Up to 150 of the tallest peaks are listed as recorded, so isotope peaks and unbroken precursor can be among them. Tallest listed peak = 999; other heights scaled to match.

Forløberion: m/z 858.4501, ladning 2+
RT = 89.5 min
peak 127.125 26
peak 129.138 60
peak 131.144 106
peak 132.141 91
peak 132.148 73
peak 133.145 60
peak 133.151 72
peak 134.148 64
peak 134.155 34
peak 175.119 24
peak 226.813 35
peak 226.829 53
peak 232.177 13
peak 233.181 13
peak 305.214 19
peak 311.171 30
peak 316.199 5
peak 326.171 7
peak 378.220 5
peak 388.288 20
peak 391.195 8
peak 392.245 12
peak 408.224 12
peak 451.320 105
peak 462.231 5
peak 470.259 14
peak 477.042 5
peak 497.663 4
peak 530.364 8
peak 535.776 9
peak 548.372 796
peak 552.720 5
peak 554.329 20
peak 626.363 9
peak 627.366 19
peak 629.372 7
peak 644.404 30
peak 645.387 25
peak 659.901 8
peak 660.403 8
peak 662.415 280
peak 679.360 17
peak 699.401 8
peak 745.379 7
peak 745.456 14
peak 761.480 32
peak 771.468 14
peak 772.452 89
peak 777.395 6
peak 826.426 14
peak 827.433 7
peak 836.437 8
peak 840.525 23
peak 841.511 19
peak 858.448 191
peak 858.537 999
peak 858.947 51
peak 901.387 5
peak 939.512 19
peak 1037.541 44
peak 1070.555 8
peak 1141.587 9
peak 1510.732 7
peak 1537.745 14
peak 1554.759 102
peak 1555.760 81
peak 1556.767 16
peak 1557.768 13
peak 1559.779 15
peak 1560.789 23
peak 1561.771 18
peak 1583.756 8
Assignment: (+304.21)-SATDFLMALATDR
Chance of being right: 0.90
Theoretical neutral mass: 1714.8885 Da | Precursor error: -1.6 ppm | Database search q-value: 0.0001 | Protein: Uncharacterized protein (Bd1743, Q6MM95) | Taxon: Bdellovibrio bacteriovorus | Observed mass: 1714.886 Da | Order not fixed by the main ion series: A2-D4, T11-D12
Identified fragments: 127.125 reporter ion | 129.138 reporter ion | 131.144 reporter ion | 132.141 reporter ion | 132.148 reporter ion | 133.145 reporter ion | 133.151 reporter ion | 134.148 reporter ion | 134.155 reporter ion | 175.119 y1 | 305.214 tag ion | 391.195 y3 | 392.245 b1 | 462.231 y4 | 679.360 b4 | 777.395 y7 | 826.426 b5 | 827.433 b5 13C | 858.448 p(2+) | 858.947 p(2+) 13C | 939.512 b6 | 1037.541 y9 | 1070.555 b7 | 1141.587 b8

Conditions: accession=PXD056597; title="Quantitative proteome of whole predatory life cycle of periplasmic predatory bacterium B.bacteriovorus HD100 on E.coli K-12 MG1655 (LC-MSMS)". The sample was taken from Bdellovibrio bacteriovorus HD100. Sample details: strain: HD100 and K-12 MG1655; material: cell pellet; genotype: wild type; medium: Ca/HEPES buffer. The peptides result from digestion with trypsin. Instrument: Orbitrap Fusion Lumos.